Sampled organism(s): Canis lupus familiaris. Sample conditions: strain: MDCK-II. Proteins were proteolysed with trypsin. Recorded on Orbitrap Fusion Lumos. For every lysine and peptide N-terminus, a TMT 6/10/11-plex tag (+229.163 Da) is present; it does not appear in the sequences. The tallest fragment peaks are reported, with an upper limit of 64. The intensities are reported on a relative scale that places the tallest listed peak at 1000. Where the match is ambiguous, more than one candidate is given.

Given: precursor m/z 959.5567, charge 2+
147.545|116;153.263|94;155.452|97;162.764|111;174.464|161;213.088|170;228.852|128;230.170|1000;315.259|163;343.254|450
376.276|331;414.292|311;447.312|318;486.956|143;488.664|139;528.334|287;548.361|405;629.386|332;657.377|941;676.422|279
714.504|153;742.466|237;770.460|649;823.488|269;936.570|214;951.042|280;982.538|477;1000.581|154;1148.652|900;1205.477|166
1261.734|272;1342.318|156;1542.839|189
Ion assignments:
- 376.276: y(1) +K
- 447.312: y(2) +A
- 548.361: y(3) +T
- 676.422: y(4) +Q
- 823.488: y(5) +F
- 936.570: y(6) +L
- 1148.652: y(8) +PD
- 1261.734: y(9) +L
- 343.254: b(1) +L
- 414.292: b(2) +A
- 528.334: b(3) +N
- 657.377: b(4) +E
- 770.460: b(5) +L
- 982.538: b(7) +PD
- 1542.839: b(12)
- 315.259: a(1)
- 629.386: a(4)
- 742.466: a(5)
- 951.042: prec-NH3^2+
- 213.088: internal-PD
- 230.170: whole tag
Matches:
1) LANELPDLFQTAK, 0.99
Modified residues: only the fixed ones
Error: +0.6 ppm
Intensity explained: 84%
Backbone bonds with an ion: 11 of 12